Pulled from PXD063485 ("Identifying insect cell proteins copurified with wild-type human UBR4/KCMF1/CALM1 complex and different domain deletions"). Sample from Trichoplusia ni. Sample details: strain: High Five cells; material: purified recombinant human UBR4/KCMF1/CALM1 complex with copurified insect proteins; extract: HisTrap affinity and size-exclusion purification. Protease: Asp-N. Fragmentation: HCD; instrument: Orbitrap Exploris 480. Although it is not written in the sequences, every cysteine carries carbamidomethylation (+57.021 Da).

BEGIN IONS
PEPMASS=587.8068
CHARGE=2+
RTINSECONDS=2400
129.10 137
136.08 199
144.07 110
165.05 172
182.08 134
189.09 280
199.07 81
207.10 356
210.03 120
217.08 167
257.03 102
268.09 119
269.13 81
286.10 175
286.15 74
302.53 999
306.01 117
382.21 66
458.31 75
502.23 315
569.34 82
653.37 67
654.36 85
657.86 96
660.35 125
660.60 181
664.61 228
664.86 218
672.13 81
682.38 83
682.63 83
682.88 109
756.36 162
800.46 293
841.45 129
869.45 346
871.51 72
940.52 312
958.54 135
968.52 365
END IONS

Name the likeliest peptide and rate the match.
DTSAPRQLVTS (0.99)

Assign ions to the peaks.
968.52 -> b9 | 207.10 -> y2 | 869.45 -> b8 | 940.52 -> y9-H2O | 800.46 -> y7 | 189.09 -> a2 | 286.10 -> b3-H2O | 217.08 -> b2 | 756.36 -> b7 | 958.54 -> y9 | 841.45 -> a8 | 199.07 -> b2-H2O | 871.51 -> y8